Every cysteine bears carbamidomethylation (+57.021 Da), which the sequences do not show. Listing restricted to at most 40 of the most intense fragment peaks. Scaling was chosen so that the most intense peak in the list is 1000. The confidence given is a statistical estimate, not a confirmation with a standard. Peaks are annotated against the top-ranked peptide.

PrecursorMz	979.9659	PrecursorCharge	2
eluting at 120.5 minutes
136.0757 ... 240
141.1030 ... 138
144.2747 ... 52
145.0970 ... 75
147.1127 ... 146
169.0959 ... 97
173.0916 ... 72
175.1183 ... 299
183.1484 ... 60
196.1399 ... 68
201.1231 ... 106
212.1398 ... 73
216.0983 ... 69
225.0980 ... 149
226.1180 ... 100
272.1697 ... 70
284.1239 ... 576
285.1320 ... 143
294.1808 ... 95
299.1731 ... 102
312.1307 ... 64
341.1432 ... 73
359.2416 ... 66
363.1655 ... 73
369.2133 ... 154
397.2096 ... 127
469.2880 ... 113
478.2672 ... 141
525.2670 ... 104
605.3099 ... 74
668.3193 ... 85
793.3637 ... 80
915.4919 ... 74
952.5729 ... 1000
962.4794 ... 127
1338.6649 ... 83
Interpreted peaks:
147.1127 → y1+ +K
294.1808 → y2+ +F
605.3099 → y5+ +SSH
169.0959 → b2+ +PA
284.1239 → b3+ +D
397.2096 → b4+ +I
525.2670 → b5+ +Q
793.3637 → b7+ +MH
141.1030 → a2+
369.2133 → a4+
312.1307 → int. SSH
Top candidate: PADIQMHSFANAASSHFK
Confidence in the match: 90%
Competing matches: none
Mass error: +3.5 ppm | Matched intensity: 32% | Backbone bonds with an ion: 8 of 17 | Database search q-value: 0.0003 | Source protein: Calponin-homology (CH) domain-containing protein (CHLRE_10g418150v5, A0A2K3D8Z6) | Taxon: Chlamydomonas reinhardtii | Neutral mass: 1957.917 Da | Termini: one end was not made by the enzyme | Order not fixed by the main ion series: P1-A2, M6-H7, S8-A13, S14-H16

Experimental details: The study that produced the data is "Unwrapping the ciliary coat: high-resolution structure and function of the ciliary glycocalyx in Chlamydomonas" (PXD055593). Derived from Chlamydomonas reinhardtii. Experimental condition: strain: M32; genotype: wild type; material: isolated cilia. For digestion, trypsin was used. Fragment spectra were generated by HCD and measured on Q Exactive HF.